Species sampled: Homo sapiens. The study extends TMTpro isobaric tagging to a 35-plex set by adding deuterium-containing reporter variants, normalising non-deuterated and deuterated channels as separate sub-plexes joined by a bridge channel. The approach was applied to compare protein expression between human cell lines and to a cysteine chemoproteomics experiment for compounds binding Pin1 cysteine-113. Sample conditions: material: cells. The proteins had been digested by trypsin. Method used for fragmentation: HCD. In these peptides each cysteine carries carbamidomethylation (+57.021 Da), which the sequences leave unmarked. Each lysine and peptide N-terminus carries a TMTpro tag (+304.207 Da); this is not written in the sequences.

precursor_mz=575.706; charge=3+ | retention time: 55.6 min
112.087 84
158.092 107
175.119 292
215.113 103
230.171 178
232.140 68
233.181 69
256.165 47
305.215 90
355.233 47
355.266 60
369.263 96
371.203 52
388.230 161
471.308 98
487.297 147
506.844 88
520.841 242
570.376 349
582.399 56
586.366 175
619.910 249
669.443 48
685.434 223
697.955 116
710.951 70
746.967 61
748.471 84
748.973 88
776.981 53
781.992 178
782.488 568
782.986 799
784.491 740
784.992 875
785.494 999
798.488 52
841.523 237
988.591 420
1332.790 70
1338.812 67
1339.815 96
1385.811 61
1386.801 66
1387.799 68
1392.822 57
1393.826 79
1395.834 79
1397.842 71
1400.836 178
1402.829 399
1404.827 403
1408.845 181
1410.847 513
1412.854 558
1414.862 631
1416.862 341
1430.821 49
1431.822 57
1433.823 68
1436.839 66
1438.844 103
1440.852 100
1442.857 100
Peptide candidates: {"KFGVVVVGVGR": "confident, 99%"}
Mods: only the fixed ones | Chemical formula: C68[13C]14H139N17[15N]4O18 | Calculated monoisotopic mass: 1724.0958 Da | Matched intensity: 27% | Cleavages seen: 10 of 10 | Taxon: Homo sapiens
Assigned peaks: 988.591 y10; 570.376 b5^2+; 175.119 y1; 619.910 b6^2+; 520.841 b4^2+; 841.523 y9; 685.434 y7; 586.366 y6; 388.230 y4; 487.297 y5; 697.955 b8^2+; 158.092 y1-NH3; 215.113 y2-NH3; 471.308 b3^2+; 369.263 b1^2+; 305.215 whole tag; 112.087 R-NH3 immonium; 232.140 y2; 371.203 y4-NH3; 669.443 b7^2+; 355.233 internal GVVV; 256.165 internal GVV